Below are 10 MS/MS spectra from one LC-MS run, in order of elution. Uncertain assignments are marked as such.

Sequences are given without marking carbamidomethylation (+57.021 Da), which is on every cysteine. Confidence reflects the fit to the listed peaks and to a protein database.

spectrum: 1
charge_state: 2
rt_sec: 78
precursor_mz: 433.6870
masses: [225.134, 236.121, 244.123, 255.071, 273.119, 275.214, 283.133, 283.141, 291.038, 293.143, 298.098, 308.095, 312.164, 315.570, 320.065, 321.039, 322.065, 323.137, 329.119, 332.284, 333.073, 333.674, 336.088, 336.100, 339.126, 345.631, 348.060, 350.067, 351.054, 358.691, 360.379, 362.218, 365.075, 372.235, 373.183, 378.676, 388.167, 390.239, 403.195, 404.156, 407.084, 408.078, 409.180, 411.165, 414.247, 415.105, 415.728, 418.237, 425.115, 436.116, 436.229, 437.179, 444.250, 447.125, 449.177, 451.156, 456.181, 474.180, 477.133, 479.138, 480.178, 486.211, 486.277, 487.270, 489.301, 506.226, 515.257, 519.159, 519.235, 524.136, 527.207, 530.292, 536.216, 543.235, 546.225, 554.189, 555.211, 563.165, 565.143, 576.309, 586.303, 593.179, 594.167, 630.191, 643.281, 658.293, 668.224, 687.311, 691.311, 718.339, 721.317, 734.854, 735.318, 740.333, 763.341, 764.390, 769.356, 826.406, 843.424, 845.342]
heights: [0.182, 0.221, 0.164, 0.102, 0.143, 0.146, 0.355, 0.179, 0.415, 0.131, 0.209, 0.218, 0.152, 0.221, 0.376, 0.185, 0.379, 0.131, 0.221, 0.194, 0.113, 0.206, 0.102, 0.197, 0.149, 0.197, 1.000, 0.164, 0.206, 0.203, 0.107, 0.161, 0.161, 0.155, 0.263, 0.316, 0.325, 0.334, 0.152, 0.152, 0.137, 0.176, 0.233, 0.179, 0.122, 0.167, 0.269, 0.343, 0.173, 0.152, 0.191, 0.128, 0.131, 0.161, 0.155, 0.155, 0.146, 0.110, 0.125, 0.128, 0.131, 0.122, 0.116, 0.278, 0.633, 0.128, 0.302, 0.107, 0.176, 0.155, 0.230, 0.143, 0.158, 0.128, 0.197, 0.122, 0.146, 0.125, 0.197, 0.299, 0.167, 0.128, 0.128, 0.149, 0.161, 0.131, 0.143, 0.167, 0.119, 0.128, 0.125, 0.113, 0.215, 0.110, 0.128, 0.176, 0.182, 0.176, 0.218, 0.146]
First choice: not identified
Observed mass: 865.359 Da

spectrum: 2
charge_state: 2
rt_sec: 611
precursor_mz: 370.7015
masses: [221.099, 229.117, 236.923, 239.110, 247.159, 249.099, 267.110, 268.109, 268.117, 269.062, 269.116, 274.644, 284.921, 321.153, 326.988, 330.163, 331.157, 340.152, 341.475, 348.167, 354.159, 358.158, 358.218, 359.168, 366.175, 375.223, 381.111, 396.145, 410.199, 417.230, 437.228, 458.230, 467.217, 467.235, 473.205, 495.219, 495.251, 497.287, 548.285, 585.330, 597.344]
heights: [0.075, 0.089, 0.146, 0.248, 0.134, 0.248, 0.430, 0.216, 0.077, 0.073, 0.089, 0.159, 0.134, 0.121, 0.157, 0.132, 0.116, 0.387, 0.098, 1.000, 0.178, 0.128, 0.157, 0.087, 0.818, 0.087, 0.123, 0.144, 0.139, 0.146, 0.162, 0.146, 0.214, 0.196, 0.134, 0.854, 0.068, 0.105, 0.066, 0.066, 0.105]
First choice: unknown
Observed mass: 739.388 Da

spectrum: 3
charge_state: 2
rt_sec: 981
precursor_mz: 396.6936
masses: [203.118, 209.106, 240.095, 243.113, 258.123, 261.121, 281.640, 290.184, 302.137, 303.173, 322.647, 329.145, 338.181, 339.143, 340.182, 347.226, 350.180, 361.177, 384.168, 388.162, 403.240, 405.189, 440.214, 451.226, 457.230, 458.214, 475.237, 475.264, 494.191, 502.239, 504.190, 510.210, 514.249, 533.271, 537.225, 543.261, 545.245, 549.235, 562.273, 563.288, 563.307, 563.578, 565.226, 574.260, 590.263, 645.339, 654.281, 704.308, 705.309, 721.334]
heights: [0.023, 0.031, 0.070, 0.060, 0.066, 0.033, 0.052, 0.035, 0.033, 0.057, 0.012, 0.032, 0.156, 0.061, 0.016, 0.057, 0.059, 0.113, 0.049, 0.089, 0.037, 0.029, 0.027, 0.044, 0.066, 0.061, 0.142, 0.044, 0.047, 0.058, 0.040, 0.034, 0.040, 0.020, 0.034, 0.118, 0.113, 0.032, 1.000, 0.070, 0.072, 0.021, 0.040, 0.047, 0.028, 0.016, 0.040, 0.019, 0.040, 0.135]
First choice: unidentified
Observed mass: 791.373 Da

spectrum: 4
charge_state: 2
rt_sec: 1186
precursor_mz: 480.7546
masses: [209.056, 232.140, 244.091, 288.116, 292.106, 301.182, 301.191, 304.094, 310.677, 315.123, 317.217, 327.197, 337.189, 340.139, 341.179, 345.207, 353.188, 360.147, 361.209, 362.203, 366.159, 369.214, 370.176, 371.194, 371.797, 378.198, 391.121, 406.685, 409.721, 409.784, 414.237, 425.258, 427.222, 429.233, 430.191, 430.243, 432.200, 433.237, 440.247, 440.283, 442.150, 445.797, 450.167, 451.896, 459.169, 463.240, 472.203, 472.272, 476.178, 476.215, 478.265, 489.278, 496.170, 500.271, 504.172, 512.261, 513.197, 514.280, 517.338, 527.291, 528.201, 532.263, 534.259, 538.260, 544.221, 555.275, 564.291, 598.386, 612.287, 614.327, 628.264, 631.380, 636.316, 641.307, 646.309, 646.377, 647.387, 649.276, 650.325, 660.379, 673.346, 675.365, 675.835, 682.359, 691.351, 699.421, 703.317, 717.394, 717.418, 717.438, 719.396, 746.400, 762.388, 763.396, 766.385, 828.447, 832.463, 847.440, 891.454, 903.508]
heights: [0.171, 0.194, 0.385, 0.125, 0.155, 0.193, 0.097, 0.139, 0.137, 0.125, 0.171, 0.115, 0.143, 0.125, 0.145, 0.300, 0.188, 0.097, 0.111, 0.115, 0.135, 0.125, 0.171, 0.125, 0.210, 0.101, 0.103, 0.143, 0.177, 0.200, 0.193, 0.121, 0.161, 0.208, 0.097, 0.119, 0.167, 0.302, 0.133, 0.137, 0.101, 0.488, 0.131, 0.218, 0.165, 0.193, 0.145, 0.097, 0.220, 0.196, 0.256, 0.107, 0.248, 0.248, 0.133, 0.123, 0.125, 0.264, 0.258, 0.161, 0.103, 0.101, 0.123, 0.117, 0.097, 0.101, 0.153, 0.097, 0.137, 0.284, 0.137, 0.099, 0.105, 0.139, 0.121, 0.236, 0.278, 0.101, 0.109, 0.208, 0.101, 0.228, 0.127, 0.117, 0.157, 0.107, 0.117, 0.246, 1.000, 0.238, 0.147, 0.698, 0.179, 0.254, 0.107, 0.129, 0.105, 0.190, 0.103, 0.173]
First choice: DQAESIVAK
Match confidence: 60%
Observed mass: 959.495 Da
What each peak is:
- 717.418: y7+
- 244.091: b2+
- 517.338: y5+
- 646.377: y6+
- 414.237: y8-H2O++
- 317.217: y3+
- 828.447: y8-NH3+
- 513.197: b5-H2O+
Likely co-fragmented peptide: ITALEASQK [z=2] - y3+ 362.203, y4+ 433.237, y6+ 675.365, y7+ 746.400

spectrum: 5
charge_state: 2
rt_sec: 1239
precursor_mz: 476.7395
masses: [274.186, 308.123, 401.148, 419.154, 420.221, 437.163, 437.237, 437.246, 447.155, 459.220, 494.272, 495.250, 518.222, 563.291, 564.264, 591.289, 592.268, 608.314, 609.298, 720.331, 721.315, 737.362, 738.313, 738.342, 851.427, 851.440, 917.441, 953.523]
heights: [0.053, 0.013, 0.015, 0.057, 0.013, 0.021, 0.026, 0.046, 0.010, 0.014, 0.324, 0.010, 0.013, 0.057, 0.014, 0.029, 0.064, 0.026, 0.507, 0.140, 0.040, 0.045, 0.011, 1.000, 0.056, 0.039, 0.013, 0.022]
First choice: TLESEAFR
Match confidence: 45%
Observed mass: 951.464 Da
What each peak is:
- 738.342: y6+
- 609.298: y5+
- 720.331: y6-H2O+
- 592.268: y5-NH3+
- 851.427: y7+
- 721.315: y6-NH3+
- 591.289: y5-H2O+

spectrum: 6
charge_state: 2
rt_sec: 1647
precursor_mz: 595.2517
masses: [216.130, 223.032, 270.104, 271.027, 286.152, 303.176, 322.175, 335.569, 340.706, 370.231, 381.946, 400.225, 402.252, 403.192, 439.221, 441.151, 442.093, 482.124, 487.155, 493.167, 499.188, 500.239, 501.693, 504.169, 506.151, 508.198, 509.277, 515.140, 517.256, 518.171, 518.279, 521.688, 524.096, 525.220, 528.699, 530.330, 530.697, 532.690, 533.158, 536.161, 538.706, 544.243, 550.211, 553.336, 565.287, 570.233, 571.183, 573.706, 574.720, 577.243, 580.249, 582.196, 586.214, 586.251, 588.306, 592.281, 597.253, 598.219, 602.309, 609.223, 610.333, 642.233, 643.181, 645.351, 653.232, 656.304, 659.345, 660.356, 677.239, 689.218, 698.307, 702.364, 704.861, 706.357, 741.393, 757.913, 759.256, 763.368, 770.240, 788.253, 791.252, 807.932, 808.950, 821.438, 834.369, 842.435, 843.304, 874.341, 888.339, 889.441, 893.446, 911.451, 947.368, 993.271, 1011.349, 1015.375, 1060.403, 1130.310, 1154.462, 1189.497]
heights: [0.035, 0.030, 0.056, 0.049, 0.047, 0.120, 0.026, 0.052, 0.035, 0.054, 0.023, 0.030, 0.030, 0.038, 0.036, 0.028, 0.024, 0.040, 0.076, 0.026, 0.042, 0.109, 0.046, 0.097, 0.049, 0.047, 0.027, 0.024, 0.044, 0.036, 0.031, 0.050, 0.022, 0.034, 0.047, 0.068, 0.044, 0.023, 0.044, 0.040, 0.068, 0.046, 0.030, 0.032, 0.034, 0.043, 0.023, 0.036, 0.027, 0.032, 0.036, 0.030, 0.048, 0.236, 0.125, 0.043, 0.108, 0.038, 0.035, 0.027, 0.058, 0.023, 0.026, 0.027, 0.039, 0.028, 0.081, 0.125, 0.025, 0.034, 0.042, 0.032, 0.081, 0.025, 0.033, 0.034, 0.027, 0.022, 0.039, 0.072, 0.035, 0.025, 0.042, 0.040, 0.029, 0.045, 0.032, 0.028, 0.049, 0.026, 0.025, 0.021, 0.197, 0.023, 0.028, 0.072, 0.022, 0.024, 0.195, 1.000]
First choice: unassigned
Observed mass: 1188.489 Da

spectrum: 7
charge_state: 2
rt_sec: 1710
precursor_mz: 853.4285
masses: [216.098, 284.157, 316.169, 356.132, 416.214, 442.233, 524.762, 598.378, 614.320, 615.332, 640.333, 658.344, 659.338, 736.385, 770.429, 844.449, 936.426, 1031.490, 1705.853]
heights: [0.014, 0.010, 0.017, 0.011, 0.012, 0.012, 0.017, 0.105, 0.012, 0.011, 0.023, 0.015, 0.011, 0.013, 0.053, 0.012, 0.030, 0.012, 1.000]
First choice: AEKIRYYDEPFFK
Match confidence: 25%
Observed mass: 1704.842 Da
What each peak is:
- 1705.853: prec+
- 598.378: b5+

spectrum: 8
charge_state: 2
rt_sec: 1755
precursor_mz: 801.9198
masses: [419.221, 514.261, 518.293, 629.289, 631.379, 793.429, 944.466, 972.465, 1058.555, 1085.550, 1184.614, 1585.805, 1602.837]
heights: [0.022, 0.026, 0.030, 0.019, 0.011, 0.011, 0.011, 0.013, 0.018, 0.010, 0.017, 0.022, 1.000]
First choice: none found
Observed mass: 1601.825 Da

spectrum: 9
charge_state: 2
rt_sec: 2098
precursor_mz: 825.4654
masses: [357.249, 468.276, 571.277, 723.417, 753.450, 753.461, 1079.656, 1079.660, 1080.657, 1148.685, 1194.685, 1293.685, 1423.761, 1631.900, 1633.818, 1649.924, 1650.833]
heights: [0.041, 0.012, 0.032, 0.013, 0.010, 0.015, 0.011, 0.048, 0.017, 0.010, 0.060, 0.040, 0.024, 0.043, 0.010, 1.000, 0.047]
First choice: no reliable match
Observed mass: 1648.916 Da

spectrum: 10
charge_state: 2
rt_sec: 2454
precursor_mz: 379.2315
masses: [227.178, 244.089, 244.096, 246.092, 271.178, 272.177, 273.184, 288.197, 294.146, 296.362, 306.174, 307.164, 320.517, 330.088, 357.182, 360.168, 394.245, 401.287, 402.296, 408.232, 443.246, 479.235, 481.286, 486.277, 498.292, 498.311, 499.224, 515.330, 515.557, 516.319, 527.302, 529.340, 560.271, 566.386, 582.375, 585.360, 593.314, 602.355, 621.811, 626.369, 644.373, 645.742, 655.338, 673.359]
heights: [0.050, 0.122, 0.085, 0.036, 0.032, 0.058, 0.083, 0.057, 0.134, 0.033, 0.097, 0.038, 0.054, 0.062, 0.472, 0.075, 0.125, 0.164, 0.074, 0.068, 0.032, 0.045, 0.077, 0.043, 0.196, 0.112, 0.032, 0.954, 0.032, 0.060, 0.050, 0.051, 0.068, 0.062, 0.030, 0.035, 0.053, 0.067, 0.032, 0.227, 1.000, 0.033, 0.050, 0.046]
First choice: not identified
Observed mass: 756.448 Da

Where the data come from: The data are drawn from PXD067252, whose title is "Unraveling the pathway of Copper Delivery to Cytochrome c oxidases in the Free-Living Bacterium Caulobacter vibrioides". The sample under study is from Caulobacter vibrioides NA1000. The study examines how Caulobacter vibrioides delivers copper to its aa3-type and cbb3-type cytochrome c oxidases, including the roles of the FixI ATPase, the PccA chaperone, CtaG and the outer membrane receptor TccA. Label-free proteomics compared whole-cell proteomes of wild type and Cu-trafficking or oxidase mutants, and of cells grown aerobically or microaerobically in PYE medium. Sample details: strain: NA1000; material: whole cells. The digest was prepared with trypsin. Data acquired on timsTOF Pro.